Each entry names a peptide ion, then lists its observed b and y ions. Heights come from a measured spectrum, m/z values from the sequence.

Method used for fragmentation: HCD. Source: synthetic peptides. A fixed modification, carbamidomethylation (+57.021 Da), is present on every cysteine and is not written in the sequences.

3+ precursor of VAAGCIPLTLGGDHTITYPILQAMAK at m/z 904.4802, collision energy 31
147.113 3 y(1)
171.113 20 b(2)
218.150 4 y(2)
242.150 8 b(3)
299.171 3 b(4)
349.190 3 y(3)
420.228 5 y(4)
459.202 7 b(5)
548.286 5 y(5)
572.286 8 b(6)
661.370 6 y(6)
858.443 6 y(16)(2+)
871.507 14 y(8)
914.985 5 y(17)(2+)
965.509 8 y(18)(2+)
1034.570 4 y(9)
1070.577 100 y(20)(2+)
1127.119 12 y(21)(2+)
1135.618 9 y(10)
1207.135 4 y(22)(2+)
1235.645 13 y(23)(2+)
1271.164 12 y(24)(2+)
1306.682 4 y(25)(2+)

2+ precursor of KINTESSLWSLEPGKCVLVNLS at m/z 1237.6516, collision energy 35
242.186 12 b(2)
333.177 14 y(3)
356.229 19 b(3)
586.320 40 b(5)
673.352 26 b(6)
760.384 18 b(7)
873.468 73 b(8)
915.956 28 b(16)(2+)
965.491 25 b(17)(2+)
1022.033 35 b(18)(2+)
1059.547 57 b(9)
1086.598 100 y(10)
1128.588 40 b(20)(2+)
1146.579 31 b(10)
1259.663 37 b(11)
1388.706 69 b(12)

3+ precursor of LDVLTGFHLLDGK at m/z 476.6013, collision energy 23
147.113 1 y(1)
204.134 21 y(2)
229.118 53 b(2)
319.161 3 y(3)
328.187 20 b(3)
341.698 2 y(6)(2+)
415.232 1 y(7)(2+)
432.245 2 y(4)
441.271 3 b(4)
442.237 1 b(8)(2+)
443.743 10 y(8)(2+)
494.267 55 y(9)(2+)
498.779 1 b(9)(2+)
542.318 4 b(5)
545.329 3 y(5)
550.809 69 y(10)(2+)
600.343 100 y(11)(2+)
612.835 2 b(11)(2+)
657.856 60 y(12)(2+)
682.388 3 y(6)
829.457 1 y(7)
883.467 1 b(8)
886.478 4 y(8)
987.526 6 y(9)
996.551 3 b(9)
1100.610 1 y(10)

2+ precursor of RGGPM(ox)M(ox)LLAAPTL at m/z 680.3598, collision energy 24
132.102 1 y(1)
214.130 1 b(2)
233.150 5 y(2)
271.151 1 b(3)
330.202 100 y(3)
331.641 1 b(6)(2+)
388.183 3 b(7)(2+)
401.239 16 y(4)
444.725 8 b(8)(2+)
472.277 3 y(5)
480.244 19 b(9)(2+)
515.240 1 b(5)
515.762 14 b(10)(2+)
564.289 3 b(11)(2+)
585.361 1 y(6)
614.812 4 b(12)(2+)
698.445 1 y(7)
775.359 3 b(7)
888.443 8 b(8)
959.480 16 b(9)
1030.517 70 b(10)
1228.618 1 b(12)

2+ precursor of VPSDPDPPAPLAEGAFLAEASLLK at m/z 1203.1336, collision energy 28
147.113 1 y(1)
197.128 4 b(2)
260.197 5 y(2)
284.160 2 b(3)
373.281 2 y(3)
399.187 26 b(4)
460.313 5 y(4)
496.240 2 b(5)
531.350 5 y(5)
611.267 100 b(6)
660.393 4 y(6)
731.430 7 y(7)
844.514 2 y(8)
876.410 21 b(9)
898.004 91 y(18)(2+)
955.517 2 y(19)(2+)
991.582 4 y(9)
1004.044 19 y(20)(2+)
1061.557 3 y(21)(2+)
1086.547 3 b(11)
1119.641 6 y(11)
1157.584 3 b(12)
1248.683 3 y(12)
1286.626 3 b(13)
1319.721 4 y(13)
1414.685 3 b(15)
1529.857 21 y(15)
1600.895 2 y(16)
1697.947 6 y(17)
1795.000 36 y(18)

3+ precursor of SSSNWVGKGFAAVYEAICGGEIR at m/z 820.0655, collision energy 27
175.071 2 b(2)
175.119 12 y(1)
288.203 15 y(2)
346.163 8 y(6)(2+)
376.146 3 b(4)
402.705 7 y(7)(2+)
417.246 7 y(3)
438.224 3 y(8)(2+)
474.267 11 y(4)
531.289 53 y(5)
561.272 5 b(11)(2+)
562.226 9 b(5)
584.277 9 y(10)(2+)
596.791 25 b(12)(2+)
646.325 18 b(13)(2+)
661.294 10 b(6)
691.319 100 y(6)
727.857 11 b(14)(2+)
778.382 7 y(14)(2+)
792.378 24 b(15)(2+)
804.403 56 y(7)
827.897 16 b(16)(2+)
846.410 4 b(8)
870.941 2 y(16)(2+)
875.440 59 y(8)
884.439 4 b(17)(2+)
899.451 6 y(17)(2+)
948.985 5 y(18)(2+)
1004.483 36 y(9)
1050.500 5 b(10)
1099.047 2 y(20)(2+)
1121.537 6 b(11)
1167.546 46 y(10)
1192.575 21 b(12)
1266.615 5 y(11)
1291.643 25 b(13)
1337.652 3 y(12)
1454.706 2 b(14)
1654.786 3 b(16)

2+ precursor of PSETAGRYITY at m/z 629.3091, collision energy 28
182.081 30 y(1)
185.092 52 b(2)
283.129 65 y(2)
314.135 26 b(3)
350.175 5 b(7)(2+)
396.213 2 y(3)
415.182 18 b(4)
431.706 42 b(8)(2+)
472.745 1 y(8)(2+)
486.219 9 b(5)
488.248 35 b(9)(2+)
538.772 55 b(10)(2+)
543.241 1 b(6)
559.276 1 y(4)
699.342 9 b(7)
715.377 4 y(5)
772.399 49 y(6)
843.436 51 y(7)
862.405 20 b(8)
944.484 70 y(8)
975.489 53 b(9)
1073.526 69 y(9)
1076.537 13 b(10)
1160.558 100 y(10)

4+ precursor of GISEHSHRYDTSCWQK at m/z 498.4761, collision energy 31
147.113 9 y(1)
171.113 9 b(2)
258.145 4 b(3)
275.171 3 y(2)
311.144 1 y(4)(2+)
461.251 5 y(3)
535.572 20 y(12)(3+)
572.911 2 b(14)(3+)
591.768 3 b(10)(2+)
607.597 100 y(14)(3+)
611.278 2 b(6)
621.281 6 y(4)
622.280 3 y(9)(2+)
642.292 2 b(11)(2+)
645.292 2 y(15)(3+)
685.808 2 b(12)(2+)
690.809 4 y(10)(2+)
708.313 2 y(5)
734.325 13 y(11)(2+)
765.823 2 b(13)(2+)
802.855 6 y(12)(2+)
809.361 3 y(6)

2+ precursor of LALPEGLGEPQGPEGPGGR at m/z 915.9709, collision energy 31
175.119 34 y(1)
185.128 49 b(2)
232.140 5 y(2)
298.213 6 b(3)
386.215 8 y(4)
443.236 21 y(5)
476.236 9 y(10)(2+)
524.308 3 b(5)
581.329 5 b(6)
654.321 3 y(14)(2+)
669.331 11 y(7)
694.413 4 b(7)
726.353 21 y(8)
767.368 79 y(16)(2+)
823.910 13 y(17)(2+)
854.411 6 y(9)
880.477 3 b(9)
951.464 100 y(10)
1080.507 7 y(11)
1137.528 43 y(12)
1250.612 10 y(13)
1307.634 18 y(14)
1436.676 7 y(15)
1533.729 28 y(16)

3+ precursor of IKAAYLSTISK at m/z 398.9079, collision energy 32
147.113 24 y(1)
174.118 1 y(3)(2+)
224.642 2 y(4)(2+)
234.145 100 y(2)
242.186 5 b(2)
268.158 2 y(5)(2+)
274.166 1 b(5)(2+)
313.223 3 b(3)
324.700 1 y(6)(2+)
347.229 35 y(3)
384.261 6 b(4)
448.277 29 y(4)
535.309 75 y(5)
541.316 1 y(10)(2+)
547.324 25 b(5)
648.393 8 y(6)
660.408 3 b(6)
747.440 1 b(7)
811.456 1 y(7)
848.488 1 b(8)
882.493 1 y(8)
953.530 1 y(9)

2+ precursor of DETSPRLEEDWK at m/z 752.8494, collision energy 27
147.113 14 y(1)
245.077 6 b(2)
333.192 69 y(2)
346.124 2 b(3)
433.157 1 b(4)
448.219 4 y(3)
536.775 2 y(8)(2+)
577.262 4 y(4)
580.291 3 y(9)(2+)
630.815 14 y(10)(2+)
686.310 3 b(6)
695.336 21 y(11)(2+)
706.304 1 y(5)
799.394 1 b(7)
928.437 8 b(8)
1057.480 11 b(9)
1072.542 4 y(8)
1159.574 3 y(9)
1172.507 100 b(10)
1260.622 2 y(10)
1358.586 14 b(11)